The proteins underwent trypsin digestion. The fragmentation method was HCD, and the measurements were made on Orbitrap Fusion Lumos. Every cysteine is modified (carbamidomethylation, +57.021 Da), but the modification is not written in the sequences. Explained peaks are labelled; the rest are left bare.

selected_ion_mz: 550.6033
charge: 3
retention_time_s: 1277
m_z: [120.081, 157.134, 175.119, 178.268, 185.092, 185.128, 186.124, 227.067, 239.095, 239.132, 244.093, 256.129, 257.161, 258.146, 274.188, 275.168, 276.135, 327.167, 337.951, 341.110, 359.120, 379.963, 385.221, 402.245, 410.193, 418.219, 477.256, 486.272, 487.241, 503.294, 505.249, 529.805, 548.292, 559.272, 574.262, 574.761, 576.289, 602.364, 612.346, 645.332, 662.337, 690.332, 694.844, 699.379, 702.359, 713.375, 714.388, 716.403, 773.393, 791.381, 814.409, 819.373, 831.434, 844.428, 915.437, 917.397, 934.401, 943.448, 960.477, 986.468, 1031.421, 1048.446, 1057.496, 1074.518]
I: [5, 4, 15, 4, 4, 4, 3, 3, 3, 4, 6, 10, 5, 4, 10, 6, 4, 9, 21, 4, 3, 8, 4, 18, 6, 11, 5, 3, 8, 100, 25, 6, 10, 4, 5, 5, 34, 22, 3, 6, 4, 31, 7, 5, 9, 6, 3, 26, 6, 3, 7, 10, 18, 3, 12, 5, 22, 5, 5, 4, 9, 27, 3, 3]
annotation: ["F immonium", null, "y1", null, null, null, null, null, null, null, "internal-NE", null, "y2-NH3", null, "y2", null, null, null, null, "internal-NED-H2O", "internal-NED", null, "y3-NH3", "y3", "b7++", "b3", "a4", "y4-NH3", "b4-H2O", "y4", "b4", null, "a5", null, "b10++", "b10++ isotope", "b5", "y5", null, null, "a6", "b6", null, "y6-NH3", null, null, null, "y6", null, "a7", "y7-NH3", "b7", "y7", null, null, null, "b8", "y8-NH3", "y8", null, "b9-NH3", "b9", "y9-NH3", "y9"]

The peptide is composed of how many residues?
It has 14 residues.

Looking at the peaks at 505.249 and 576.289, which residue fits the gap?
Between the peaks lies a gap of 71.040, matching alanine (A), for which the residue mass is 71.037.

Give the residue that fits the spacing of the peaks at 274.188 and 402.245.
Delta = 128.057; match: glutamine (Q) (residue mass 128.059).

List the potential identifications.
RFNSANEDNVTQVR
Confidence: very strong, 99%